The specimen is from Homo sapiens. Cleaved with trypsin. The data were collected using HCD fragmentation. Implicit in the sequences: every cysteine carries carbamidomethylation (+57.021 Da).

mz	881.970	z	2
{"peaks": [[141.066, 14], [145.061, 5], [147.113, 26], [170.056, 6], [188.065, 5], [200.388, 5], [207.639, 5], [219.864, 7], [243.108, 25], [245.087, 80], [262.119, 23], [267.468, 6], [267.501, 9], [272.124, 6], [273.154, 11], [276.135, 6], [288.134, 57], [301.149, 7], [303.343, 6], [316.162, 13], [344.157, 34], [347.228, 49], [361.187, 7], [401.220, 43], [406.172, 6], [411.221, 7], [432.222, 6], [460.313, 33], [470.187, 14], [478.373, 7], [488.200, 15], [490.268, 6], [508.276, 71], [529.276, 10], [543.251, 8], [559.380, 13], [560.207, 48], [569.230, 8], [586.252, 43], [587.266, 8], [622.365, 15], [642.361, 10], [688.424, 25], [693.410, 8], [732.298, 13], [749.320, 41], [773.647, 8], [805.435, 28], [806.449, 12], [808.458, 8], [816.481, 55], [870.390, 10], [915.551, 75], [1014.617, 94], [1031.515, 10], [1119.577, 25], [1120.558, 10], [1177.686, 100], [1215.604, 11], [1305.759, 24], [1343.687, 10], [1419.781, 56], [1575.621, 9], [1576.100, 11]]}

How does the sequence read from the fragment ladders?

Precursor: m/z 881.970; charge: 2+; neutral mass: 1761.925 Da.

y series, C-terminal residue first, counted from water plus a proton (19.018):
y1 147.113: +128.095 = K
y3 347.228: +200.115 = perhaps L/I + S, or T + V (order unknown)
y4 460.313: +113.085 = L/I
y5 559.380: +99.067 = V
y6 688.424: +129.044 = E
y7 816.481: +128.057 = Q
y8 915.551: +99.070 = V
y9 1014.617: +99.066 = V
y10 1177.686: +163.069 = Y
y12 1419.781: +242.095 = perhaps N + Q (order unknown)
What remains between the final y ion and the whole peptide (MH+)? 343.15 = an unread stretch

The b ions, taken from the N-terminus, build up from a proton (1.007):
b 188.065: +187.058 = an unread stretch
b 245.087: +57.022 = G
b 344.157: +99.070 = V
b 586.252: +242.095 = perhaps N + Q (order unknown)
b 749.320: +163.068 = Y

So far the sequence reads <187.058>GV<242.095>YVVQEVL<200.115>K, with masses in place of the unread parts. Each L may be isoleucine.

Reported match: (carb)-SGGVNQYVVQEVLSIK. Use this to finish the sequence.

Gap 187.058 -> (carb)-SG (187.059)
Gap 242.095 -> NQ (242.102)
Gap 200.115 -> SI (200.116)
Its calculated mass is 1761.926 Da, and the precursor gives 1761.925.

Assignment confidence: high, 99%
Peak labels: y1 (147.113), b2-H2O (170.056), b2 (188.065), int. NQ (243.108), b3 (245.087), a4 (316.162), b4 (344.157), y3 (347.228), int. NQY (406.172), y4 (460.313), int. QYVV (490.268), y5 (559.380), b6-NH3 (569.230), b6 (586.252), y6 (688.424), b7-NH3 (732.298), b7 (749.320), y7 (816.481), y8 (915.551), y9 (1014.617), y10 (1177.686), y12 (1419.781)